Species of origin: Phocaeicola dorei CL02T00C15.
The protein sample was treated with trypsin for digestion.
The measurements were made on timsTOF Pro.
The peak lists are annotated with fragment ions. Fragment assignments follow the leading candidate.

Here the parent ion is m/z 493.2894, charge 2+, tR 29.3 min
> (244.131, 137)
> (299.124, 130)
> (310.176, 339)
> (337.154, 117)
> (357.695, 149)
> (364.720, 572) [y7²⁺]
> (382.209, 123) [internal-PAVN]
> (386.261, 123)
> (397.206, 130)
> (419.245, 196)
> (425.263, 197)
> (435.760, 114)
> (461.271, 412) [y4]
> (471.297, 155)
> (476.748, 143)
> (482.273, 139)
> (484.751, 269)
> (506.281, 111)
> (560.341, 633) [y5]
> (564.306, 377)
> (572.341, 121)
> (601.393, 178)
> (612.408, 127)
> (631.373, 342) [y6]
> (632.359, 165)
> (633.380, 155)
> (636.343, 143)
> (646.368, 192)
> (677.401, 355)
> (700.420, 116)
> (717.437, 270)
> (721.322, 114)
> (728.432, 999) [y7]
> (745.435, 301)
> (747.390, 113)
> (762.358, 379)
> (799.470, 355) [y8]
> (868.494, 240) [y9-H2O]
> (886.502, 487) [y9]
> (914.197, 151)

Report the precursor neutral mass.
The value is 984.564 Da, the product of (m/z − 1.00728) and 2.

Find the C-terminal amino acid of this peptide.
Lysine, i.e. K.

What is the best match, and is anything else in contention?
VSAPAVNSLK, probability 99%

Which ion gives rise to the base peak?
m/z 728.432 is identified as y7, representing the last 7 residues (PAVNSLK), charge 1+.

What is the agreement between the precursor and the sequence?
The error is +3.9 ppm, given a calculated m/z of 493.2875.

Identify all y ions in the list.
y4, y5, y6, y7, y8 and y9.